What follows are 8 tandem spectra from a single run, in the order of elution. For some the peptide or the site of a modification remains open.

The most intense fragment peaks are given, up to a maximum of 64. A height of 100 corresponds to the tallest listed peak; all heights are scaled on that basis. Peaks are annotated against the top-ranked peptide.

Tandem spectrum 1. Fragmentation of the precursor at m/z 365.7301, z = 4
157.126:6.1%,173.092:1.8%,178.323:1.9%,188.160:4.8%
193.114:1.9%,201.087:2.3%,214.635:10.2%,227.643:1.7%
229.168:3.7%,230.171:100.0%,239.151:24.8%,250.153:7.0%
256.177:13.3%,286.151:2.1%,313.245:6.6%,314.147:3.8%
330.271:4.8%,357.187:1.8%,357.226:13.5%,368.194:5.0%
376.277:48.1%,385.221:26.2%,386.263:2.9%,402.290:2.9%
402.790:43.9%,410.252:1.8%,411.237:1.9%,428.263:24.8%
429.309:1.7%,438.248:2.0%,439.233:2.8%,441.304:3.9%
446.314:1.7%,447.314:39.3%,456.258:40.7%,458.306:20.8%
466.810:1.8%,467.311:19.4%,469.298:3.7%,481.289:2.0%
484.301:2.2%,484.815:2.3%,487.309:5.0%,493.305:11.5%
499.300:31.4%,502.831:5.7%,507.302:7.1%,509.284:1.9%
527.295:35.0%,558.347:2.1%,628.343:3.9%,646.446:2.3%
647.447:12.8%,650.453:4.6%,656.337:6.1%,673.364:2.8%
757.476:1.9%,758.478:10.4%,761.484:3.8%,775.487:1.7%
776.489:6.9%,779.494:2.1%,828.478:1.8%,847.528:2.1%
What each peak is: y1 at 376.277 | y2 at 447.314 | y3++ at 402.790 | y4++ at 467.311 | y5++ at 502.831 | b2 at 256.177 | b3 at 385.221 | b3++ at 193.114 | b4 at 456.258 | b5 at 527.295 | b6 at 656.337 | b7++ at 507.302 | y4-H2O++ at 458.306 | b2-NH3 at 239.151 | b3-NH3 at 368.194 | b4-H2O at 438.248 | b4-NH3 at 439.233 | b5-H2O at 509.284 | a3 at 357.226 | a4 at 428.263 | a5 at 499.300 | a6 at 628.343 | prec+++ at 487.309 | internal EA-CO at 173.092 | internal EA at 201.087 | internal RE at 286.151 | internal REA at 357.187 | internal AEK(tmt) at 558.347 | intact tag at 230.171
Shortlist: {"VREAAEK(tmt)AK(tmt)": 0.99}
Molecular formula: C58[13C]8H116N16[15N]2O18 | Theoretical neutral mass: 1458.8924 Da | Cleavages seen: 7 of 8 | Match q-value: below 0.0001 | From protein: Stress-70 protein, mitochondrial (HSPA9, P38646) | Species: Homo sapiens

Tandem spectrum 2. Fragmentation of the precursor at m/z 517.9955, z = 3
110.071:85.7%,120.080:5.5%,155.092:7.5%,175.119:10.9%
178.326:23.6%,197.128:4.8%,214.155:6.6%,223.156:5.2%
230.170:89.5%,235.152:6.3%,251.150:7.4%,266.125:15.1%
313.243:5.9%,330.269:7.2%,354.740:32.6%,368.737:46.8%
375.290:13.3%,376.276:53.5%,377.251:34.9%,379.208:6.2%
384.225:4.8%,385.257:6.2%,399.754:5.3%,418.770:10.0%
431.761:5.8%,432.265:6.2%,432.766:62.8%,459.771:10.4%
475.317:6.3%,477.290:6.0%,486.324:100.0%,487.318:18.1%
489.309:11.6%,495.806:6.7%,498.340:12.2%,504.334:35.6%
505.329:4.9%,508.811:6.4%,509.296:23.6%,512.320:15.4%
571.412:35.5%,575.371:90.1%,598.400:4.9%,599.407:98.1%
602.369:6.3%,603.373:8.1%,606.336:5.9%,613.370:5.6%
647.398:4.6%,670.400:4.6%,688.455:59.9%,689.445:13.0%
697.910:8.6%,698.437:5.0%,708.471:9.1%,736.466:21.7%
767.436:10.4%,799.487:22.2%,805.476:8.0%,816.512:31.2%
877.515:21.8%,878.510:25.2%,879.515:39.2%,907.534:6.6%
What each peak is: y1 at 376.276 | y2 at 504.334 | y3 at 575.371 | y4 at 688.455 | y5 at 816.512 | y6++ at 477.290 | b2 at 486.324 | b3 at 599.407 | b4 at 736.466 | b4++ at 368.737 | b5++ at 432.766 | b6++ at 489.309 | y5-NH3 at 799.487 | b2-NH3++ at 235.152 | a1 at 330.269 | a3 at 571.412 | a4 at 708.471 | prec-NH3+++ at 512.320 | internal IH-CO at 223.156 | internal IH at 251.150 | internal HQ at 266.125 | internal QIH at 379.208 | immonium H at 110.071 | intact tag at 230.170
Shortlist: {"K(tmt)QIHQIAQK(tmt)": 0.90, "(tmt)-KQIHQIAQK(tmt)": 0.05}
Molecular formula: C64[13C]8H124N18[15N]2O17 | Theoretical neutral mass: 1550.9662 Da | Cleavages seen: 7 of 8 | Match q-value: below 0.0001 | From protein: NF-kappa-B-repressing factor (NKRF, O15226) | Species: Homo sapiens

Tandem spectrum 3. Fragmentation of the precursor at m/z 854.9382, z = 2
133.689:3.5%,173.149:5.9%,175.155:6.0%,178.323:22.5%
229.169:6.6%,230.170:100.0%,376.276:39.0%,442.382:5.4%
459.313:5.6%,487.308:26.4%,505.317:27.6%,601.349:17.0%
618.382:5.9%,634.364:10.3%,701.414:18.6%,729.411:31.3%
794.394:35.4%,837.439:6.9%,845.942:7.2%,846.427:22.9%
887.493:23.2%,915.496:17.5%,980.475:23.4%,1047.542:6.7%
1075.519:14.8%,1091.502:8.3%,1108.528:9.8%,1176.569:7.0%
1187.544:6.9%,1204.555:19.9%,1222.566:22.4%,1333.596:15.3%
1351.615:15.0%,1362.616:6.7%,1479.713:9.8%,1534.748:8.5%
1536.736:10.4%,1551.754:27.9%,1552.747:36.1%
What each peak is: y1 at 376.276 | y2 at 505.317 | y3 at 634.364 | y4 at 794.394 | y5 at 980.475 | y6 at 1108.528 | y7 at 1222.566 | y8 at 1351.615 | b2 at 487.308 | b3 at 601.349 | b4 at 729.411 | b5 at 915.496 | b6 at 1075.519 | b7 at 1204.555 | b8 at 1333.596 | y6-NH3 at 1091.502 | b7-NH3 at 1187.544 | a2 at 459.313 | a4 at 701.414 | a5 at 887.493 | a7 at 1176.569 | prec-H2O++ at 845.942 | prec-NH3++ at 846.427 | intact tag at 230.170
Shortlist: {"(tmt)-KENQWC(cam)EEK(tmt)": 0.70, "K(tmt)ENQWC(cam)EEK(tmt)": 0.30}
From protein: S-phase kinase-associated protein 1 (SKP1, P63208) | Species: Homo sapiens

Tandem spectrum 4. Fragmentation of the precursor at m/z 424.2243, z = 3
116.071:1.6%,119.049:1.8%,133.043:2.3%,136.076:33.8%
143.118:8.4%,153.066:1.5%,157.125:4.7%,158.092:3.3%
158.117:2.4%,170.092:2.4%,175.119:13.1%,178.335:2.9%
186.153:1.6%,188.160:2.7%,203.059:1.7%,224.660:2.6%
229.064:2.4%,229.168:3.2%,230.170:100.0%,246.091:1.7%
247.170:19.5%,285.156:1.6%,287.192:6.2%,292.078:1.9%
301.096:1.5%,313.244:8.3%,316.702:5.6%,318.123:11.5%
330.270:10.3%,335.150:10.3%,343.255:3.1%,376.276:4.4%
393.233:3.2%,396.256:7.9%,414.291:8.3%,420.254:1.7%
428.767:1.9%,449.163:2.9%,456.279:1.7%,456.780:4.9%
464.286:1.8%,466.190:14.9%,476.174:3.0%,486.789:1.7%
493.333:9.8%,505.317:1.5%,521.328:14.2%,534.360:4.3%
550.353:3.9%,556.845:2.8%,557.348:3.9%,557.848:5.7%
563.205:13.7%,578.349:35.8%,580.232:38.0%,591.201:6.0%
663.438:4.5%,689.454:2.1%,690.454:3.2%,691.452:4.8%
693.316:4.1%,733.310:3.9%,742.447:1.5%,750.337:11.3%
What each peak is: y1 at 175.119 | y2 at 335.150 | y3 at 466.190 | y4 at 580.232 | y5 at 693.316 | y6 at 750.337 | b2 at 521.328 | b3 at 578.349 | y1-NH3 at 158.092 | y2-NH3 at 318.123 | y3-NH3 at 449.163 | y4-NH3 at 563.205 | y6-NH3 at 733.310 | a1 at 330.270 | a2 at 493.333 | a3 at 550.353 | internal NM at 246.091 | internal GLN at 285.156 | internal MC(cam) at 292.078 | immonium C(cam) at 133.043 | immonium Y at 136.076 | intact tag at 230.170
Shortlist: {"K(tmt)YGLNMC(cam)R": 0.95}
Molecular formula: C51[13C]4H92N15[15N]O14S2 | Theoretical neutral mass: 1269.6525 Da | Cleavages seen: 6 of 7 | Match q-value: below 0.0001 | From protein: Small ribosomal subunit protein uS14 (RPS29, P62273) | Species: Homo sapiens

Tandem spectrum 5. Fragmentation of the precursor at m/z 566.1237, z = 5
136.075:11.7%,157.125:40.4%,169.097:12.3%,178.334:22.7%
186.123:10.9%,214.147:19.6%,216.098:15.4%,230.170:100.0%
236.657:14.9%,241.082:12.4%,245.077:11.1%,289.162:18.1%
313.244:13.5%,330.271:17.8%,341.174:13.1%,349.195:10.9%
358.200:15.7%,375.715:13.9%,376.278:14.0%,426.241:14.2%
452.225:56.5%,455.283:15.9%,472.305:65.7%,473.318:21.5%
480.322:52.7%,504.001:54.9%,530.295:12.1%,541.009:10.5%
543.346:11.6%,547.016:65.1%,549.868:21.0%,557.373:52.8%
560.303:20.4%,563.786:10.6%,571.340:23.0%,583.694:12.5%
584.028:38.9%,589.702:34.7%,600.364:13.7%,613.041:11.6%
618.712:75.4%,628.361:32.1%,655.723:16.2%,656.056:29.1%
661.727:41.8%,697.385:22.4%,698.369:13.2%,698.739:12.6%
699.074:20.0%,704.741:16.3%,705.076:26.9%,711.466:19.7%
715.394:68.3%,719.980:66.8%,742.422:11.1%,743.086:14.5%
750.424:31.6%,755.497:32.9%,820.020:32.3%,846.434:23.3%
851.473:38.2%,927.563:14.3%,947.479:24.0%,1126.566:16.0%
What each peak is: y1 at 376.278 | y8++ at 719.980 | y8+++ at 480.322 | y9++ at 755.497 | y9+++ at 504.001 | y10++ at 820.020 | y10+++ at 547.016 | y11+++ at 589.702 | y12++ at 927.563 | y12+++ at 618.712 | y13+++ at 661.727 | y14+++ at 704.741 | y15+++ at 743.086 | b2 at 472.305 | b2++ at 236.657 | b3 at 600.364 | b4 at 715.394 | b4++ at 358.200 | y8-NH3++ at 711.466 | b2-NH3 at 455.283 | b4-H2O at 697.385 | b4-NH3 at 698.369 | b4-H2O++ at 349.195 | a1 at 330.271 | internal AP at 169.097 | internal SQ at 216.098 | internal DE at 245.077 | intact tag at 230.170 | y14+++ isotope at 705.076
Shortlist: {"K(tmt)NQDEESQEAPELLK(tmt)RPK(tmt)": 0.90}
Molecular formula: C114[13C]12H211N30[15N]3O39 | Theoretical neutral mass: 2825.5856 Da | Cleavages seen: 10 of 17 | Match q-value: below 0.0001 | From protein: ATP-binding cassette sub-family F member 1 (ABCF1, Q8NE71) | Species: Homo sapiens

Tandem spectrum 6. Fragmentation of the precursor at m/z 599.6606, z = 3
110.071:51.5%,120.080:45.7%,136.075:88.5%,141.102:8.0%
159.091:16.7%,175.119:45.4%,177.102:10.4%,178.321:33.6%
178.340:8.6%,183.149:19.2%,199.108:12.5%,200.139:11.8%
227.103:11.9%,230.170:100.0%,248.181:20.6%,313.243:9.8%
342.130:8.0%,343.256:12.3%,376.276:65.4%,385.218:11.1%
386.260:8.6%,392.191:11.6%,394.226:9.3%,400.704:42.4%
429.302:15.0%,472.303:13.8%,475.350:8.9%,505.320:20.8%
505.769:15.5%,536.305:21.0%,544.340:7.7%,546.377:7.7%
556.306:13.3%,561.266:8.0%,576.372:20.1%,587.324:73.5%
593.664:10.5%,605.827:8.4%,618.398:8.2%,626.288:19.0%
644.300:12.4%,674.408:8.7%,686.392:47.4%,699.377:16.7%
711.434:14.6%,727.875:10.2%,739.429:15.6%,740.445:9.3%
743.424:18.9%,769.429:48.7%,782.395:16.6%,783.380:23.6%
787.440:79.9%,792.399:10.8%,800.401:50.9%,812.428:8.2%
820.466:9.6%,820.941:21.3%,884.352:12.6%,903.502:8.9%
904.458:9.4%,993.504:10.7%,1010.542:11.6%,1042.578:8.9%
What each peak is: y1 at 175.119 | y7 at 800.401 | y7++ at 400.704 | y9 at 1010.542 | y9++ at 505.769 | y10++ at 556.306 | y11++ at 605.827 | y13++ at 727.875 | b1 at 343.256 | b2 at 472.303 | b3 at 587.324 | b4 at 686.392 | b5 at 787.440 | y7-H2O at 782.395 | y7-NH3 at 783.380 | y7-NH3++ at 392.191 | y9-NH3 at 993.504 | b5-H2O at 769.429 | prec-H2O+++ at 593.664 | internal PSD(-h2o)STR at 626.288 | intact tag at 230.170
Shortlist: {"(tmt)-IEDVTPIPSD(-h2o)STRR": 0.40, "(tmt)-IEDVTPIPSDST(-h2o)RR": 0.15, "(tmt)-IEDVTPIPSDS(-h2o)TRR": 0.15, "(tmt)-IEDVTPIPS(-h2o)DSTRR": 0.15}
From protein: Small ribosomal subunit protein uS11 (RPS14, P62263) | Species: Homo sapiens

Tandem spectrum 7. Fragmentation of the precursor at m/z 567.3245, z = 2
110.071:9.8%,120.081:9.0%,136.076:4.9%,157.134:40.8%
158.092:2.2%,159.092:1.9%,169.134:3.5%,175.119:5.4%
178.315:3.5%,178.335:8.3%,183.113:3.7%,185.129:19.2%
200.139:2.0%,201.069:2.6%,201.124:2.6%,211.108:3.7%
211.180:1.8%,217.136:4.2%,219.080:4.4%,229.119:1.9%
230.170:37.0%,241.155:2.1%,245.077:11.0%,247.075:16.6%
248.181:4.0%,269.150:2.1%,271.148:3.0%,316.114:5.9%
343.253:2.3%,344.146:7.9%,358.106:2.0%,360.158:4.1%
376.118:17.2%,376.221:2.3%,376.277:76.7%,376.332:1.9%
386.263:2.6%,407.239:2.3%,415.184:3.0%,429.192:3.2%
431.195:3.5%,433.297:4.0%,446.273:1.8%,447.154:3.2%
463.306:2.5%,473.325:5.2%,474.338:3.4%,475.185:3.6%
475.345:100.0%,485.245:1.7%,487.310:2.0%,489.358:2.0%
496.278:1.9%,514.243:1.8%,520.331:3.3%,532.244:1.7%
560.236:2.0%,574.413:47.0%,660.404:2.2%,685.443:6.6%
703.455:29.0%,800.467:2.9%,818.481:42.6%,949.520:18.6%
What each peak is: y1 at 376.277 | y2 at 475.345 | y3 at 574.413 | y4 at 703.455 | y5 at 818.481 | y6 at 949.520 | b2 at 185.129 | b4 at 431.195 | b5 at 560.236 | y4-H2O at 685.443 | y5-H2O at 800.467 | a2 at 157.134 | a5 at 532.244 | internal EV-CO at 201.124 | internal EV-H2O at 211.108 | internal MD-CO at 219.080 | internal EV at 229.119 | internal DE at 245.077 | internal MD at 247.075 | internal DEV at 344.146 | internal MDE-H2O at 358.106 | internal LMD at 360.158 | internal MDE at 376.118 | internal MDEV at 475.185 | intact tag at 230.170
Shortlist: {"ALMDEVVK(tmt)": 0.99}
Molecular formula: C47[13C]4H89N10[15N]O15S | Theoretical neutral mass: 1132.6365 Da | Cleavages seen: 6 of 7 | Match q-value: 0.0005 | From protein: Phosphoglycerate kinase 1 (PGK1, P00558) | Species: Homo sapiens

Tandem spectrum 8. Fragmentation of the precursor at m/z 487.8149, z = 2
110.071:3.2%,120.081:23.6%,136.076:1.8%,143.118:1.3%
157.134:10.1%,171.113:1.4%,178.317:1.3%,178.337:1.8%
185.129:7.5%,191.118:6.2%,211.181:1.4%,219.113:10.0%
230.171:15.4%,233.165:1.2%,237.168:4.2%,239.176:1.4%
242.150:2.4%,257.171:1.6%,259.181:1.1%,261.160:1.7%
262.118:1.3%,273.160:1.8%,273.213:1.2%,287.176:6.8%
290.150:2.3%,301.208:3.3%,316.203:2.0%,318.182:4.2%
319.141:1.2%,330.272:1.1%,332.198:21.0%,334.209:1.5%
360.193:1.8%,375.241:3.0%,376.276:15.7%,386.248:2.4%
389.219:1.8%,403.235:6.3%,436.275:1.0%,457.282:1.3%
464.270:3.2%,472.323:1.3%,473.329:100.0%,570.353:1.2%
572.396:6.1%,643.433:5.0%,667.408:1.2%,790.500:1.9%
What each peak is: y1 at 376.276 | y2 at 473.329 | y3 at 572.396 | y4 at 643.433 | y5 at 790.500 | b2 at 185.129 | b3 at 332.198 | b4 at 403.235 | a2 at 157.134 | a4 at 375.241 | internal AV-CO at 143.118 | internal AV at 171.113 | internal FA-CO at 191.118 | internal FA at 219.113 | internal LF-CO at 233.165 | internal LF at 261.160 | internal FAV at 318.182 | immonium F at 120.081 | intact tag at 230.171
Shortlist: {"ALFAVPK(tmt)": 0.95}
Molecular formula: C45[13C]4H80N9[15N]O10 | Theoretical neutral mass: 973.6163 Da | Cleavages seen: 5 of 6 | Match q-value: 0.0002 | From protein: Cleavage and polyadenylation specificity factor subunit 5 (NUDT21, O43809) | Species: Homo sapiens

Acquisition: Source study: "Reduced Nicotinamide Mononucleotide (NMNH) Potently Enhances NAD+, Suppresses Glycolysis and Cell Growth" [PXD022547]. Taxon: Homo sapiens. Sample details: material: cultured cells. The protease here was trypsin. Precursors were fragmented using HCD; instrument: Orbitrap Fusion Lumos.